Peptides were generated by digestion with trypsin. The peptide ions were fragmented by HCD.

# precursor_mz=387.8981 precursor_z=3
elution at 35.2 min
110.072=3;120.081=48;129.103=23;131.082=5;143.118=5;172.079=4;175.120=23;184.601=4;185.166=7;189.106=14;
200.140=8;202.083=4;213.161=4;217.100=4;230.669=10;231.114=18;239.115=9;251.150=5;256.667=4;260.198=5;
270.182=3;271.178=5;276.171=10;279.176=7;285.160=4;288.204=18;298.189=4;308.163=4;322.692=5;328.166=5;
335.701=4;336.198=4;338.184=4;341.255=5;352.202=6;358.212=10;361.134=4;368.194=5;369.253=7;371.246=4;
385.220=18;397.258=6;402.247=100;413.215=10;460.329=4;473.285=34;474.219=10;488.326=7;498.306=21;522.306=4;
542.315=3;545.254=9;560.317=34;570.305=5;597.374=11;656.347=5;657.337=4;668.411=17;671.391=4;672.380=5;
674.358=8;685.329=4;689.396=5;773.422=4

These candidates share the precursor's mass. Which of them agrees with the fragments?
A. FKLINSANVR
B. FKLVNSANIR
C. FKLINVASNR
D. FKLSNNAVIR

FKLVNSANIR, candidate B.

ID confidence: 0.99
Peak assignments:
y3 402.247
imm. F 120.081
y4 473.285
y5 560.317
y1 175.120
y3-17 385.220
y2 288.204
b2 276.171
y6 674.358
b4 488.326
int LV-28 185.166
y6-18 656.347
b6 689.396
y2-17 271.178
int KLV 341.255
b6-17 672.380
y6-17 657.337
b6-18^2+ 336.198
int NS 202.083
b6-18 671.391
y7 773.422
int LV 213.161
a4 460.329
b3-18 371.246